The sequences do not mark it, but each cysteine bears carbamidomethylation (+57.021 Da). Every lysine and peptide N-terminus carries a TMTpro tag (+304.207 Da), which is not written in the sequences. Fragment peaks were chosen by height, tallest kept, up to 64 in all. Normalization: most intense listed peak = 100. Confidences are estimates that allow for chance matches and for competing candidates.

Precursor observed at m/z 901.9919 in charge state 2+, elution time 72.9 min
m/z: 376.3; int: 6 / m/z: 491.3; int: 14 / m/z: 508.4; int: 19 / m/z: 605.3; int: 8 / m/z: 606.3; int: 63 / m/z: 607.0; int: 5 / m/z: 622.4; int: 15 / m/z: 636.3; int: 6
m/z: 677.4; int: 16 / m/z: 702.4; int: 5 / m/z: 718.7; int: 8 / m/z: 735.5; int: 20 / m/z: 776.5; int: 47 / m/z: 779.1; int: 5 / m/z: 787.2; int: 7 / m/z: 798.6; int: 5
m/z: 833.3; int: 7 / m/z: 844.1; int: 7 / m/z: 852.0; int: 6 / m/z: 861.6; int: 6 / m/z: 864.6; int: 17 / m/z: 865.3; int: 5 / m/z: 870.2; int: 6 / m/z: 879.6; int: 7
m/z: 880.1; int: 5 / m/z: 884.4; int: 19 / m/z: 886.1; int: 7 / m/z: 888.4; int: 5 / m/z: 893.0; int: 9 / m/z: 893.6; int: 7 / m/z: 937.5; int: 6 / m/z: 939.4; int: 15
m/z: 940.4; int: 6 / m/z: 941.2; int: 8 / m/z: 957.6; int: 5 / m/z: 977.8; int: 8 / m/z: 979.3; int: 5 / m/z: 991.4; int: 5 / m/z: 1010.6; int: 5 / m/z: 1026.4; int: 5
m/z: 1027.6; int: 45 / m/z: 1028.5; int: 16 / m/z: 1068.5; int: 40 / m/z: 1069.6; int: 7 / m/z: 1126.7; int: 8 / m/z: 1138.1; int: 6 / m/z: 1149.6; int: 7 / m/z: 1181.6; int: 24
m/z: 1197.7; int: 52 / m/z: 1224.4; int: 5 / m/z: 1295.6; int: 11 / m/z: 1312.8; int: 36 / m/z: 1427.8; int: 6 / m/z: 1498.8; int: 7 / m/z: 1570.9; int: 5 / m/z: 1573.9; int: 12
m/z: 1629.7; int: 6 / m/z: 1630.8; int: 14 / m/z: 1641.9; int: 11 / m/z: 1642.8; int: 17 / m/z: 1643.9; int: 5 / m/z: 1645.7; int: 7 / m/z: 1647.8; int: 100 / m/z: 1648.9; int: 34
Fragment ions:
y2 +GK: 508.4
y3 +N: 622.4
y4 +L: 735.5
y5 +E: 864.6
y6 +Y: 1027.6
y7 +V: 1126.7
y8 +A: 1197.7
y9 +D: 1312.8
y10 +D: 1427.8
b1 +A: 376.3
b2 +D: 491.3
b3 +D: 606.3
b4 +A: 677.4
b5 +V: 776.5
b6 +Y: 939.4
b7 +E: 1068.5
b8 +L: 1181.6
b9 +N: 1295.6
y3-NH3: 605.3
y6-NH3: 1010.6
precursor-H2O^2+: 893.0
b6 13C: 940.4
y6 13C: 1028.5
b7 13C: 1069.6
First choice: ADDAVYELNGK (almost certain)
PTMs: only the fixed ones
Calculated monoisotopic mass: 1801.9707 Da
Mass error: -0.8 ppm
Explained intensity: 55%
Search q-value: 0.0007
Protein: Serine/arginine-rich splicing factor 4 (Srsf4, Q8VE97)
Location: 48-58
Species: Mus musculus

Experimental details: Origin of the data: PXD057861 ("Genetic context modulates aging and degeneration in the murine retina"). Organism(s): Mus musculus. The protease here was trypsin. Acquisition details: instrument Orbitrap Eclipse, fragmentation CID. Low-resolution MS/MS; allow 0.5 m/z on fragment masses.